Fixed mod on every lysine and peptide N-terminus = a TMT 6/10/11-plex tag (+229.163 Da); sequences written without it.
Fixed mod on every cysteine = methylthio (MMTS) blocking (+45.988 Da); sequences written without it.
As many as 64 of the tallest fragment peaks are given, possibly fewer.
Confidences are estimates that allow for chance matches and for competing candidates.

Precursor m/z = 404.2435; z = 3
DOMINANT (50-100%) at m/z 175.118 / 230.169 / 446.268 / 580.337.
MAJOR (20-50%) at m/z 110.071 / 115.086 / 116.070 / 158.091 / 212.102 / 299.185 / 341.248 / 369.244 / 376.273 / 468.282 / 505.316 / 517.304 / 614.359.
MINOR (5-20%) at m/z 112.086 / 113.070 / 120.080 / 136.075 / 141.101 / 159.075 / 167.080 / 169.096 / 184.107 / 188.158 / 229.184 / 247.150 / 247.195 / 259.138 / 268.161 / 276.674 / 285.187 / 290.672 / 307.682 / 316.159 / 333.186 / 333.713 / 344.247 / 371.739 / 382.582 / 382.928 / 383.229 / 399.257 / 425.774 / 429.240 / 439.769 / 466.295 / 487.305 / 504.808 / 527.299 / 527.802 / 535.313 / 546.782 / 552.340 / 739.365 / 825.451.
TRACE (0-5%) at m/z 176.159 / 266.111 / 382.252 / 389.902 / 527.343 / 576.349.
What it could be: {"RPNPALGTR": "confident"}
PTMs: only the fixed ones
Chemical formula: C49[13C]4H92N17[15N]O14
Matched intensity: 49%
Bond coverage: 7 of 8
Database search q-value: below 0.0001
Protein: Leucine-rich repeat protein SHOC-2 (Shoc2, Q6AYI5)
Taxon: Rattus norvegicus
Measured neutral mass: 1209.709 Da
Annotation:
imm(R-NH3)	112.086
y1-NH3	158.091
y1	175.118
tag ion	230.169
y2-NH3	259.138
b3-NH3(2+)	290.672
b3(2+)	299.185
y6(2+)	307.682
y3-NH3	316.159
y3	333.186
b5(2+)	383.229
y4-NH3	429.240
b6(2+)	439.769
y4	446.268
b2-NH3	466.295
b7(2+)	468.282
y5	517.304
b3-NH3	580.337
y6	614.359
y8	825.451

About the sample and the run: Species listed for the study: Mus musculus and Rattus norvegicus. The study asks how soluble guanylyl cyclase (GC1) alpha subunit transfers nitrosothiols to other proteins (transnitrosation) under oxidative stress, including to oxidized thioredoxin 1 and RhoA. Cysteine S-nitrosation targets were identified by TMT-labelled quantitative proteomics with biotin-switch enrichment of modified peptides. Proteins were subjected to digestion with trypsin. The mass spectrometer was Q Exactive HF.